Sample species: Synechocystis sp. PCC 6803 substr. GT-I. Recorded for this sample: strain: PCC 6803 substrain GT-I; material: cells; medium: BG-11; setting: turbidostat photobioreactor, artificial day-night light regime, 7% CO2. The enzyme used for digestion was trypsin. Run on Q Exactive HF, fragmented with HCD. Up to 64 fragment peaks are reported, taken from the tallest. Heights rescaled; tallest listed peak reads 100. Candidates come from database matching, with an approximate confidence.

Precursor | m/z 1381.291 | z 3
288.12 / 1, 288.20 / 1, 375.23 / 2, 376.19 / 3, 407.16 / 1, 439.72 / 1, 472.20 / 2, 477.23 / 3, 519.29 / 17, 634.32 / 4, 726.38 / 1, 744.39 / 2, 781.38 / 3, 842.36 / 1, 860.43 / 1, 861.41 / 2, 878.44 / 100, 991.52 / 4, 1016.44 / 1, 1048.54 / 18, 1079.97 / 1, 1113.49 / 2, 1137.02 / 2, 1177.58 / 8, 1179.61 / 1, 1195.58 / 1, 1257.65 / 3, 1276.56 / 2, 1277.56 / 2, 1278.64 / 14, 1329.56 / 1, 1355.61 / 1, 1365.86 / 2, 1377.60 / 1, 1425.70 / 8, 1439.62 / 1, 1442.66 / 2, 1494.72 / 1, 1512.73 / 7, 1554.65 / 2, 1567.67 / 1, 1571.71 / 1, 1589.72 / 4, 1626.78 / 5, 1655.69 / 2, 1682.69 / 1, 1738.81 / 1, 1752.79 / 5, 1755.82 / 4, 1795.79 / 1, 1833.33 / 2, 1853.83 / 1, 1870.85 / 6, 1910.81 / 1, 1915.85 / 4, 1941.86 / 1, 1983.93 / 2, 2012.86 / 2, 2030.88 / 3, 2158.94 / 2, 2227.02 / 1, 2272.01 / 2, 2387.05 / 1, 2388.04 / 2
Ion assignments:
ion	m/z
internal TEG	288.12
y2	288.20
y3	375.23
b3	376.19
internal YDQ	407.16
y8^2+	439.72
internal DQLD	472.20
b4	477.23
y5	519.29
y6	634.32
b7-18	726.38
b7	744.39
y7	781.38
y8-18	860.43
y8-17	861.41
y8	878.44
y9	991.52
y10	1048.54
b17^2+	1079.97
y11	1177.58
b10	1195.58
y12	1278.64
b11	1355.61
y13	1425.70
b12	1442.66
y14-18	1494.72
y14	1512.73
b26-17^2+	1567.67
b13-18	1571.71
b13	1589.72
y15	1626.78
b14	1752.79
y16	1755.82
y31^2+	1833.33
y17-17	1853.83
y17	1870.85
b15	1915.85
y18	1983.93
b16-18	2012.86
b16	2030.88
b17	2158.94
y20	2227.02
b18	2272.01
b19	2387.05
Hits: {"FIDTPGIWQHC[Carbamidomethyl]SFYYDQLDENSFTEGIPFDGSSIR": "99%"}
Elemental formula: C188H261N45O60S | Theoretical neutral mass: 4140.8476 Da | Intensity explained: 89% | Cleavages seen: 26 of 34 | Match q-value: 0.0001 | Protein match: Glutamine synthetase (glnA, P77961) | Position in protein: 24-58 | Taxon: Synechocystis sp. | Residues whose order the peaks leave open: F1-D3, P5-I7, W8-H10, G31-S32, I34-R35